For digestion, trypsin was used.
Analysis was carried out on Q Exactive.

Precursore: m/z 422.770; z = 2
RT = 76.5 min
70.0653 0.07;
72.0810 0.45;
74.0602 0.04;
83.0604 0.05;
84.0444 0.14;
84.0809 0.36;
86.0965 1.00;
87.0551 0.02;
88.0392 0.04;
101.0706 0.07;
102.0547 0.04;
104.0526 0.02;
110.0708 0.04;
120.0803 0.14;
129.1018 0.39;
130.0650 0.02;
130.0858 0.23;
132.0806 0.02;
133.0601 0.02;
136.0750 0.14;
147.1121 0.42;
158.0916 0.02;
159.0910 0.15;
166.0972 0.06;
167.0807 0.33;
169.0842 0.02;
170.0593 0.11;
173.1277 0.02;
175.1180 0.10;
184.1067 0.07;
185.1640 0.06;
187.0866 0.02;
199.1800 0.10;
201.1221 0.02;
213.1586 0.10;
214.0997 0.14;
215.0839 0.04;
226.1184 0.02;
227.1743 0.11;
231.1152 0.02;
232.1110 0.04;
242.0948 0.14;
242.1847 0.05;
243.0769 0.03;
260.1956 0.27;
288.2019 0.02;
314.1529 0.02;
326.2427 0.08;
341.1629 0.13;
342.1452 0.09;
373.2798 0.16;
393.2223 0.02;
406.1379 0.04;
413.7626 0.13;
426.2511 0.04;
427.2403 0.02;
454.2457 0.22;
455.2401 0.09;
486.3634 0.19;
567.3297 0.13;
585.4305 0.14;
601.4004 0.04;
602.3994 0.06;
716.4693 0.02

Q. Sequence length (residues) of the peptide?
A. The peptide is 7 residues long.

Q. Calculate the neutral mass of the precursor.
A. Applying (m/z − 1.00728) × 2 yields 843.525 Da.

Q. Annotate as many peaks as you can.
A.
* 147.1121 = y1 +K
* 260.1956 = y2 +L
* 373.2798 = y3 +L
* 486.3634 = y4 +L
* 585.4305 = y5 +V
* 716.4693 = y6 +M
* 129.1018 = y1-H2O
* 130.0858 = y1-NH3
* 242.1847 = y2-H2O
* 242.0948 = b2-H2O
* 243.0769 = b2-NH3
* 341.1629 = b3-H2O
* 342.1452 = b3-NH3
* 454.2457 = b4-H2O
* 567.3297 = b5-H2O
* 101.0706 = a1
* 232.1110 = a2
* 413.7626 = precursor-H2O++
* 185.1640 = int VL-CO
* 199.1800 = int LL-CO
* 213.1586 = int VL
* 227.1743 = int LL
* 231.1152 = int MV
* 326.2427 = int VLL
* 72.0810 = V immonium
* 84.0444 = Q-NH3 immonium
* 84.0809 = K-NH3 immonium
* 86.0965 = L/I immonium
* 104.0526 = M immonium

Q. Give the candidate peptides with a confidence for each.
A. {"QMVLLLK": 0.99}